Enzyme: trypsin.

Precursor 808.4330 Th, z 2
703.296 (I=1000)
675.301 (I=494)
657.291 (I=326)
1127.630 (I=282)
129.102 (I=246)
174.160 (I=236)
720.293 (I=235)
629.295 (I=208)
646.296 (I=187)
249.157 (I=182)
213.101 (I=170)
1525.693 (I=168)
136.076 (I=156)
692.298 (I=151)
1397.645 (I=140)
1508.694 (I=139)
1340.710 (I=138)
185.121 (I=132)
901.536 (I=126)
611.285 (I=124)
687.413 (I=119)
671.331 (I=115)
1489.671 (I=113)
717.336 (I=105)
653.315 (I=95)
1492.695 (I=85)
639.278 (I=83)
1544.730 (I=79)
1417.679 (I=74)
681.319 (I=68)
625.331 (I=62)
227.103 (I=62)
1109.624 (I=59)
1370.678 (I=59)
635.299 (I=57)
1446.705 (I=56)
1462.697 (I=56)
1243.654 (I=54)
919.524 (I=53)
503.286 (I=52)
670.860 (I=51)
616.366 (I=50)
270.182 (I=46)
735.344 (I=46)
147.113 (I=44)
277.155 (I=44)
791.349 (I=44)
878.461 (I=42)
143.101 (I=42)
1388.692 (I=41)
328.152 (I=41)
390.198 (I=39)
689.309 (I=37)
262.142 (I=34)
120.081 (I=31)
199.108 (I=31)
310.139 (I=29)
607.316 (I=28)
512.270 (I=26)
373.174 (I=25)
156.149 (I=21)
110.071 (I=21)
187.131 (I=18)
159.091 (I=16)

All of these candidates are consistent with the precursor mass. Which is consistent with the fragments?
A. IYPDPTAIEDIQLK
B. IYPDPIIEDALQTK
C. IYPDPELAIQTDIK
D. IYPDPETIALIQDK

Option: D; peptide: IYPDPETIALIQDK. Matched b and y ions by option: 4 for A, 3 for B, 4 for C and 8 for D.

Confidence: confident, 99%
Fragment annotation: 147.113 y1, 262.142 y2, 390.198 y3, 503.286 y4, 616.366 y5, 901.536 y8, 1127.630 y10, 277.155 b2, 129.102 y1-H2O, 373.174 y3-NH3, 1109.624 y10-H2O, 249.157 a2, 136.076 imm. Y